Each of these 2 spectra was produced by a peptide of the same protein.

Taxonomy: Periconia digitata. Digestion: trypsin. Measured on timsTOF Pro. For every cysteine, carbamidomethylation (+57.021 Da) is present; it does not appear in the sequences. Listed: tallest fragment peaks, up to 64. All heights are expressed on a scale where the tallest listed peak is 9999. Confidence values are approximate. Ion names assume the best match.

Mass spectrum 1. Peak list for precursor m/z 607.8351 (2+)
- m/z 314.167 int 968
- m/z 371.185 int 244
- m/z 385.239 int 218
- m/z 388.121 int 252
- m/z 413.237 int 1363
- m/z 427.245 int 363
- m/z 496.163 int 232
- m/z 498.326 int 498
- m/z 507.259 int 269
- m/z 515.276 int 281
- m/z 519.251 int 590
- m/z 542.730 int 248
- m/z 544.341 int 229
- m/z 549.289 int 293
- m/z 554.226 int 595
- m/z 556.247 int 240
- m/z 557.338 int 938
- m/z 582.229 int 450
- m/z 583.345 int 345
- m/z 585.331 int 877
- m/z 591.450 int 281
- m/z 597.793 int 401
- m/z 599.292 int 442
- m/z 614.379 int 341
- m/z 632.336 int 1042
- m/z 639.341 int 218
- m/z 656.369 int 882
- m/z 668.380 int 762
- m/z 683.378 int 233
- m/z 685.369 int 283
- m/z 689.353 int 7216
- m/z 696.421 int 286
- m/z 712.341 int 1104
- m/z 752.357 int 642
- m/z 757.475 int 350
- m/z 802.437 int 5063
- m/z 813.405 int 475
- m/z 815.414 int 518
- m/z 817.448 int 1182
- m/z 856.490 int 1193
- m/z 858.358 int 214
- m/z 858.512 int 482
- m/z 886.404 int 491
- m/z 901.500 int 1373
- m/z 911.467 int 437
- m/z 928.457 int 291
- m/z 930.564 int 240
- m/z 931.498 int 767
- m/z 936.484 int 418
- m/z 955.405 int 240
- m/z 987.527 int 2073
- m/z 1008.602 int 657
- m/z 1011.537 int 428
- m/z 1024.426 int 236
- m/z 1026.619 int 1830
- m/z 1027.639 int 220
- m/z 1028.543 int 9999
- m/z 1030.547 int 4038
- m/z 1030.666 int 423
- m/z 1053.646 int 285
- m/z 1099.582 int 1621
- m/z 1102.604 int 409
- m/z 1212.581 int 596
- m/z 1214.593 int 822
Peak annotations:
519.251: y4
632.336: y5
689.353: y6
802.437: y7
901.500: y8
1030.547: y9
314.167: b3
413.237: b4
583.345: b6
696.421: b7
507.259: y9-NH3++
936.484: b9-NH3
385.239: a4
Top hit: AIEVLGIEQSR - 99%

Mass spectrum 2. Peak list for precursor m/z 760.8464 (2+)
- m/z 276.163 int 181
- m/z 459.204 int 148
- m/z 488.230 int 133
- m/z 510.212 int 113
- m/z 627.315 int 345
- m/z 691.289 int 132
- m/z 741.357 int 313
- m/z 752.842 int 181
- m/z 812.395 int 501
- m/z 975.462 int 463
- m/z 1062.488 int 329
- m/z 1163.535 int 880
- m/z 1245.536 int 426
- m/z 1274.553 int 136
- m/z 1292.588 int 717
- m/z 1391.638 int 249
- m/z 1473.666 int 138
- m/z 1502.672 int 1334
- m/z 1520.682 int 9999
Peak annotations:
276.163: y2
627.315: y5
741.357: y6
812.395: y7
975.462: y8
488.230: y8++
1062.488: y9
1163.535: y10
1292.588: y11
1391.638: y12
459.204: b4
1245.536: b11
1274.553: y11-H2O
691.289: b6-H2O
1520.682: precursor
Top hit: (+42.01)-SVETSYANHVDTR - 99%

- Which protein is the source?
  Heme peroxidase (PDIGIT_LOCUS1311, A0A9W4U2M6).

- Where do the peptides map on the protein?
  SVETSYANHVDTR (2-14), AIEVLGIEQSR (506-516).

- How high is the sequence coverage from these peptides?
  2% (24 of 1133 residues).